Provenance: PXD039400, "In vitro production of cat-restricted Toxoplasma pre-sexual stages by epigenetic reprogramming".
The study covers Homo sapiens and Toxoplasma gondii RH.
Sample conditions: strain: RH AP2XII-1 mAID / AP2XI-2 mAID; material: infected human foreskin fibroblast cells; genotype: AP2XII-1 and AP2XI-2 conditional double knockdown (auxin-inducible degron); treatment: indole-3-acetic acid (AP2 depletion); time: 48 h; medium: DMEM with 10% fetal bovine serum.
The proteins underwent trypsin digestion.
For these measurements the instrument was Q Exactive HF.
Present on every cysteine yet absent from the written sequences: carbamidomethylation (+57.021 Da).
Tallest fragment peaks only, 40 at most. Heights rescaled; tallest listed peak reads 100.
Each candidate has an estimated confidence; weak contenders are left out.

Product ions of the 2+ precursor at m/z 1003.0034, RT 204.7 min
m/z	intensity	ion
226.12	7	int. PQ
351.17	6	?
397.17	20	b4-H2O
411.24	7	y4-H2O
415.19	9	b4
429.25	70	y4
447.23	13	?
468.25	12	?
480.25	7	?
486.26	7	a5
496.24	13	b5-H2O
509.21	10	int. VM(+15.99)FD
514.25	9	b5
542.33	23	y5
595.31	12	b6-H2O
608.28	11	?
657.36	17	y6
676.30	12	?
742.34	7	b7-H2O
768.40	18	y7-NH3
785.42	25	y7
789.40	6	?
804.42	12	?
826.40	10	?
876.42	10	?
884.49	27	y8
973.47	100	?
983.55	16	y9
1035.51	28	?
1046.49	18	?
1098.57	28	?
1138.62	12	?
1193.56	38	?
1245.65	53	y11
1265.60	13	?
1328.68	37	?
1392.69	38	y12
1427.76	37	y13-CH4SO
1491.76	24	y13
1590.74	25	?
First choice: ELGDVVM(+15.99)FDVVQDLPQGK
Assignment confidence: high, 99%
Other contenders: -
Chemical formula: C88H141N21O30S
Theoretical neutral mass: 2003.9874 Da
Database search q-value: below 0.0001